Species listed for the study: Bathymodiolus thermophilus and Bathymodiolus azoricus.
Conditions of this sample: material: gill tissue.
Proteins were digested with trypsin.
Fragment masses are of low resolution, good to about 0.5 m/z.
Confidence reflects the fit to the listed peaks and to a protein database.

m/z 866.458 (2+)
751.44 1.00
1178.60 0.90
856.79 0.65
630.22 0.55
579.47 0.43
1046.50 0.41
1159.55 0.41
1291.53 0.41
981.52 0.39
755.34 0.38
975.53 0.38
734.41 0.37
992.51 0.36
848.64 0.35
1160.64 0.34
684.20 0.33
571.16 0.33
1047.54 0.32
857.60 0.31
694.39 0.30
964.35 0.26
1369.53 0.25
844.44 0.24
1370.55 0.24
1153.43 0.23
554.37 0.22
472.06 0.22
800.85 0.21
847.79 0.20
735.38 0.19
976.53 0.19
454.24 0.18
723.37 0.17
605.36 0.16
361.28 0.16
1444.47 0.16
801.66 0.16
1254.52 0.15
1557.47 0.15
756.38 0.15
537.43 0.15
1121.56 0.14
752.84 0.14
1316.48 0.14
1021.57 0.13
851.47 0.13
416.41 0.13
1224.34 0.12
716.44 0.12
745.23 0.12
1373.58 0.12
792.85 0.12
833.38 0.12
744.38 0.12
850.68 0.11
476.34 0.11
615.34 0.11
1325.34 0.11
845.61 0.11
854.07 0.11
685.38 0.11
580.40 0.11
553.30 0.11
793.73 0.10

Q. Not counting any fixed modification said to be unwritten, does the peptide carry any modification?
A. No, none.

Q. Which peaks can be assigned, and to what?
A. 416.41: y3; 537.43: b5-NH3; 554.37: b5; 579.47: y4; 580.40: y4 13C; 694.39: y5; 723.37: b7-NH3; 751.44: y6; 752.84: y13^2; 851.47: b8-NH3; 975.53: y8-NH3; 976.53: y8-NH3 13C; 981.52: b9; 992.51: y8; 1021.57: b10-NH3; 1121.56: y9; 1178.60: y10; 1291.53: y11

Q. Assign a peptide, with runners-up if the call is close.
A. NLNVLGEQLGDYQLR [almost certain]